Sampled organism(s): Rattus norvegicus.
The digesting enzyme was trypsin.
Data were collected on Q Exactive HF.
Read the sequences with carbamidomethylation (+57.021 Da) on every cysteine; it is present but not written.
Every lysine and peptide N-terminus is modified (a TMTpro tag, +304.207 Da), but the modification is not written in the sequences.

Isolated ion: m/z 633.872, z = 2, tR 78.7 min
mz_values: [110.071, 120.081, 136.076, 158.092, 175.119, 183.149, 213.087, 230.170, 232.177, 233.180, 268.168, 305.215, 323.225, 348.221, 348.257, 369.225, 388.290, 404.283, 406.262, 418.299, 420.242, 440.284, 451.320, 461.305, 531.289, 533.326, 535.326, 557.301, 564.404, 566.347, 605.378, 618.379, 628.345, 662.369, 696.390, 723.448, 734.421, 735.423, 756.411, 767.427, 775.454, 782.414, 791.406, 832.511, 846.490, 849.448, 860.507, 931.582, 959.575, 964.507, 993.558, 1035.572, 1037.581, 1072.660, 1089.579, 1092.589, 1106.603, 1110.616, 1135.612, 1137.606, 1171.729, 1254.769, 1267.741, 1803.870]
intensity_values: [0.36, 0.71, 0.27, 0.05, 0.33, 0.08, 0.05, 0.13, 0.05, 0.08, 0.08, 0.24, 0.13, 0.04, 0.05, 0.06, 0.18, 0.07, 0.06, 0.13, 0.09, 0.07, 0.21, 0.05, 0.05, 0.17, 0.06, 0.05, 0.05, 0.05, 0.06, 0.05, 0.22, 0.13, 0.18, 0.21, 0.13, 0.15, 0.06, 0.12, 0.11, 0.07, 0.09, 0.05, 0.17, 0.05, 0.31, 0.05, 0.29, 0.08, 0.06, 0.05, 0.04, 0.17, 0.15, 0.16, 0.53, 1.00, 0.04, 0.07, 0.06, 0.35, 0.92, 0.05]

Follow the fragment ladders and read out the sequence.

Precursor m/z 633.872 at 2+ works out to 1265.729 Da neutral mass.

y ladder (C-terminus first), start = water + proton (19.018):
y1 175.119: +156.101 = R
y(n) 605.378: +430.259 = a gap of unknown composition
y(n) 734.421: +129.043 = E
y(n) 849.448: +115.027 = D
MH+ minus the last y ion: 417.29 = L/I with the terminal +304.21

b series, read from the N-terminus, beginning at a proton (1.007):
b1 418.299: +417.292 = L/I with the terminal +304.21
b2 533.326: +115.027 = D
b3 662.369: +129.043 = E
b4 775.454: +113.085 = L/I
b5 846.490: +71.036 = A
b6 993.558: +147.068 = F
The whole peptide (MH+ - H2O) lies 255.17 above the last b ion, matching a gap, perhaps R + V

Given the precursor mass, the b ion at 993.558 and the y ion at 175.119 break bonds that are 99.07 apart: V

Result: LDELAFVR, 1265.730 Da (calculated). The mass differences alone cannot distinguish L from I.

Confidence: confident, 99%
Fragment ions:
m/z 120.081: imm(F)
m/z 175.119: y(1)+
m/z 305.215: tag ion
m/z 846.490: b(5)+
m/z 533.326: b(2)+
m/z 662.369: b(3)+
m/z 418.299: b(1)+
m/z 734.421: y(6)+
m/z 775.454: b(4)+
m/z 605.378: y(5)+
m/z 993.558: b(6)+
m/z 158.092: y(1)-NH3+
m/z 849.448: y(7)+